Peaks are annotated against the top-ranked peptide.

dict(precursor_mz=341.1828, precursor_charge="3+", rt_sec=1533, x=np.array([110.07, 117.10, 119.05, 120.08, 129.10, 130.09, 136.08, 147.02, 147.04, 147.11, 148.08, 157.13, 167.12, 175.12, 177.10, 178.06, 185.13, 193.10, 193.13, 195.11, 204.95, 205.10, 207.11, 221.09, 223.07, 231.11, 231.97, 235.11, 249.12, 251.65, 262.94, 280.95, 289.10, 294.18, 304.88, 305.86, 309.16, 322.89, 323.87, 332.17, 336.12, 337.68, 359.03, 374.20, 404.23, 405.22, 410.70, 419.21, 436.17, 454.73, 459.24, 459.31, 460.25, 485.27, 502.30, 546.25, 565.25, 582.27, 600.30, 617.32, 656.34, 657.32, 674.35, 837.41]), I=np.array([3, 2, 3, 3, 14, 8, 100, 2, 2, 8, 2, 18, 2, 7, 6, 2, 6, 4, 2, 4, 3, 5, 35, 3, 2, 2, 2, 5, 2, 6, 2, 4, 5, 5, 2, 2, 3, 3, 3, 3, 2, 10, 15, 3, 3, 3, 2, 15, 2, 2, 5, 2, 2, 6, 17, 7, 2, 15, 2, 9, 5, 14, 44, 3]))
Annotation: imm Y = 136.08, y5+ = 674.35, internal AY-CO = 207.11, a2+ = 157.13, y6++ = 419.21, y5-NH3+ = 657.32, y5++ = 337.68, y1+ = 175.12, b2+ = 185.13, y5-H2O+ = 656.34, internal AY = 235.11, y6+ = 837.41, y6-NH3++ = 410.70, y7++ = 454.73, b2-H2O+ = 167.12
Rank 1: IAYEIQER
ID confidence: 80%
Could also be: something unlisted (20%)
Observed mass: 1020.527 Da

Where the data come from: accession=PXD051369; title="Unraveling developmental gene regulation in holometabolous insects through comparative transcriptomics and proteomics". The sample comes from Bombyx mori. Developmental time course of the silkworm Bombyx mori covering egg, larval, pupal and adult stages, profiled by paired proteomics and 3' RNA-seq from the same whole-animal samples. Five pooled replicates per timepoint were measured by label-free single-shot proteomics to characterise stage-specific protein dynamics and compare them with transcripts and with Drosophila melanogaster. Peptides were generated by digestion with trypsin. Spectra from Orbitrap Exploris 480, fragmentation method HCD.